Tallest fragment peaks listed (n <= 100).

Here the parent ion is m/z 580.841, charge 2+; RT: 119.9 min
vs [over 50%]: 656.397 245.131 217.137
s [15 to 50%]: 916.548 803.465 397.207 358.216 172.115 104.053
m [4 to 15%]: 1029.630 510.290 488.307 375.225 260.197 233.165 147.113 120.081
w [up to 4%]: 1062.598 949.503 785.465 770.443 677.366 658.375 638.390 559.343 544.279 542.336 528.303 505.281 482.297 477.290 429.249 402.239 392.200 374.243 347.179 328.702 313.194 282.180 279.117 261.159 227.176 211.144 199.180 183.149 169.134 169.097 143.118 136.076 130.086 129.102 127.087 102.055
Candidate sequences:
#1 MILFPAIDLK (99%)
PTMs: none; Formula: C56H93N11O13S; Calculated monoisotopic mass: 1159.6675 Da; Bonds covered: 9 of 9; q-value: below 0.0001; Order taken from the database: none
Interpreted peaks:
M immonium	104.053
F immonium	120.081
y1-H2O	129.102
y1-NH3	130.086
y1	147.113
PA internal	169.097
IL-CO internal	199.180
a2	217.137
IL internal	227.176
LF-CO internal	233.165
b2	245.131
y2	260.197
LF internal	261.159
PAI internal	282.180
y6++	328.702
b3	358.216
ILF internal	374.243
y3	375.225
PAID internal	397.207
y7++	402.239
LFPA internal	429.249
a4	477.290
y4	488.307
b4	505.281
PAIDL internal	510.290
y5	559.343
y6-H2O	638.390
y6	656.397
y7	803.465
y8	916.548
y9	1029.630

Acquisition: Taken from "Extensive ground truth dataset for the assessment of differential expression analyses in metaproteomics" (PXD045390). Proteolysis: trypsin. Setup: Orbitrap Exploris 480, HCD.